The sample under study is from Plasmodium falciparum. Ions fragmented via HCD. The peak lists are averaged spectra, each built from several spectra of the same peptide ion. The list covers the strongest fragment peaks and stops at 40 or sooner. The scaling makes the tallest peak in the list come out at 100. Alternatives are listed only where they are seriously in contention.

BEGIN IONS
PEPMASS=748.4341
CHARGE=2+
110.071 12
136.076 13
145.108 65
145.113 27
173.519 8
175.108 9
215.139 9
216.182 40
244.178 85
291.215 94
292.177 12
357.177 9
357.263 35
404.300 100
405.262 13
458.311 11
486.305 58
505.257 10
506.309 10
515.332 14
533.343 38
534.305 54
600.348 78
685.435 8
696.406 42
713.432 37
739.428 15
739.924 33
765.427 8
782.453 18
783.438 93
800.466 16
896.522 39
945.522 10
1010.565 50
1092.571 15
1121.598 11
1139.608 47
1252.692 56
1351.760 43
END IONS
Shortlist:
#1 (itraq4)-VIENLSYELK(itraq4) (prob. 99%)
Backbone bonds with an ion: 9 of 9
Assignments:
- y1 +K(itraq4), 291.22
- y2 +L, 404.30
- y3 +E, 533.34
- y4 +Y, 696.41
- y5 +S, 783.44
- y6 +L, 896.52
- y7 +N, 1010.57
- y8 +E, 1139.61
- y9 +I, 1252.69
- b1 +(itraq4)-V, 244.18
- b2 +I, 357.26
- b3 +E, 486.31
- b4 +N, 600.35
- b5 +L, 713.43
- b6 +S, 800.47
- b8 +YE, 1092.57
- y3-H2O, 515.33
- y5-H2O, 765.43
- y8-H2O, 1121.60
- b6-H2O, 782.45
- b7-H2O, 945.52
- a1, 216.18
- a3, 458.31
- a5, 685.44
- prec-H2O 2+, 739.43
- prec-NH3 2+, 739.92
- internal IEN, 357.18
- Imm-Y, 136.08
- tag ion, 145.11